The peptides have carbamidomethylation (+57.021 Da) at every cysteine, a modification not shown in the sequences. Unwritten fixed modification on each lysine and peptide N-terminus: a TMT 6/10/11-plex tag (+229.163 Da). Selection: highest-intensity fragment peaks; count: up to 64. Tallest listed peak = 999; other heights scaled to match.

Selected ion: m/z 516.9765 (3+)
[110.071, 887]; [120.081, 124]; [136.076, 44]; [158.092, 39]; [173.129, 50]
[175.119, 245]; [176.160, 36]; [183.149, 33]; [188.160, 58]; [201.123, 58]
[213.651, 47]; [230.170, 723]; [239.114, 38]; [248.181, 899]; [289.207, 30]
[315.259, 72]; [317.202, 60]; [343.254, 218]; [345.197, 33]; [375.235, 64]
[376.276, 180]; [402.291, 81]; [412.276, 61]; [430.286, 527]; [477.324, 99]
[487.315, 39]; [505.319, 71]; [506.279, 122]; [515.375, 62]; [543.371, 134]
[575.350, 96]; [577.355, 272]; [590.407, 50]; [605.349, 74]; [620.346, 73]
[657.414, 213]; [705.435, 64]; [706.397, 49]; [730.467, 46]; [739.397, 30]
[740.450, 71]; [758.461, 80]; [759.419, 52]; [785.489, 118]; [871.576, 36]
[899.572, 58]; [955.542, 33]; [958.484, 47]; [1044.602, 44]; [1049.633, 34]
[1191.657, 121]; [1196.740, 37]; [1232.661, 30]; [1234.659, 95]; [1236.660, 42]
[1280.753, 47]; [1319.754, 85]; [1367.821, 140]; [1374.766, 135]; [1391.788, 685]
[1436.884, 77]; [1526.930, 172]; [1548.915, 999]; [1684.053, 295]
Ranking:
1. SLFPVRDEK, probability 0.99
Molecular formula: C65[13C]8H119N15[15N]2O19
Theoretical neutral mass: 1547.9077 Da
Mass error: -0.0 ppm
Matched intensity: 35%
Source protein: Kinesin-like protein KIF13B (KIF13B, Q9NQT8)
Position in protein: 1467-1475
Observed mass: 1547.908 Da
Stretches of unproven order: P4-R6
Ion assignments: 1548.915: precursor; 230.170: tag ion; 430.286: b2; 577.355: b3; 376.276: y1; 120.081: immonium F; 402.291: a2; 620.346: y3; 505.319: y2; 412.276: b2-H2O; 317.202: b1; 759.419: y4-NH3; 1044.602: b7; 955.542: y6-NH3; 289.207: a1

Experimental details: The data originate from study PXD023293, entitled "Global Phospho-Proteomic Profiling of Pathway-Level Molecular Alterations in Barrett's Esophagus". Organism of origin: Homo sapiens. Sample conditions: material: esophageal biopsy; multiplexed: Barrett's esophagus, paired adjacent normal and non-Barrett's control biopsies. The proteins had been digested by trypsin. Instrument: Q Exactive HF-X. Processing: isotope clusters collapsed and converted to charge 1; other peaks left as measured.